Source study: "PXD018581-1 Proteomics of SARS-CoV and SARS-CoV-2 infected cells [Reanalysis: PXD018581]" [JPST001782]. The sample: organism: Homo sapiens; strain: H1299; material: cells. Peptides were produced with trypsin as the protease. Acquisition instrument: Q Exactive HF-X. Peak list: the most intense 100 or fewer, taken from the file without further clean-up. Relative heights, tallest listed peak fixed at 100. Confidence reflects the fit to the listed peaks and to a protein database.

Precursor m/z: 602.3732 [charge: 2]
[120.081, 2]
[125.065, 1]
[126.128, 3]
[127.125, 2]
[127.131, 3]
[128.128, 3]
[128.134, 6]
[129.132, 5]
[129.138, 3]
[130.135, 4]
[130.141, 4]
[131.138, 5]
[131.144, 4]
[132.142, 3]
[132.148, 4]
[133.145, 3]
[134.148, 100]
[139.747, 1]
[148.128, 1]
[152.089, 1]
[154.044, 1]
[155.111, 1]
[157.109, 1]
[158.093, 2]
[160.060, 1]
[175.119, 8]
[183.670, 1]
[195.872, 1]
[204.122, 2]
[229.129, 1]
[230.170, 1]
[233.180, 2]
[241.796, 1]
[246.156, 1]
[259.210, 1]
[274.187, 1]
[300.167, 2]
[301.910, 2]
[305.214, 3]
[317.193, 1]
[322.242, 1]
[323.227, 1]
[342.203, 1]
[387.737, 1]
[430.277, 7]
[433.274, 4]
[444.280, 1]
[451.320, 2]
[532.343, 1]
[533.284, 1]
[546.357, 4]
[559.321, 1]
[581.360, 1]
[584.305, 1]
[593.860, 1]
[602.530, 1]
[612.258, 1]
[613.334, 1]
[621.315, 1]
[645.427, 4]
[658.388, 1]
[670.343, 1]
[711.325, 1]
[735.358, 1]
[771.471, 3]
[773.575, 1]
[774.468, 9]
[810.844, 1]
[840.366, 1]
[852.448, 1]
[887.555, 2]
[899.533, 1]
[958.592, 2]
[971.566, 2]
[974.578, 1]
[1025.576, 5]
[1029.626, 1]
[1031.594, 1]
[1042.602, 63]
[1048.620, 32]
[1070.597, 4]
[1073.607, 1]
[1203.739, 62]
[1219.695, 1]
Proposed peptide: [TMTpro]-QLVEIAAR (0.99)
Modified residues: a TMTpro tag on the N-terminus
Precursor error: +0.9 ppm
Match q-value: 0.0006
Observed mass: 1202.732 Da
Order not shown by the fragments: none
Peak identities: 126.128 reporter ion, 127.125 reporter ion, 127.131 reporter ion, 128.128 reporter ion, 128.134 reporter ion, 129.132 reporter ion, 129.138 reporter ion, 130.135 reporter ion, 130.141 reporter ion, 131.138 reporter ion, 131.144 reporter ion, 132.142 reporter ion, 132.148 reporter ion, 133.145 reporter ion, 134.148 reporter ion, 157.109 y1-H2O, 158.093 y1-NH3, 175.119 y1, 229.129 y2-NH3, 246.156 y2, 300.167 y3-NH3, 305.214 tag ion, 317.193 y3, 342.203 int LVE, 430.277 y4, 433.274 b1, 546.357 b2, 559.321 y5, 593.860 precursor-NH3++, 645.427 b3, 658.388 y6, 771.471 y7, 774.468 b4, 887.555 b5, 958.592 b6, 1029.626 b7, 1203.739 precursor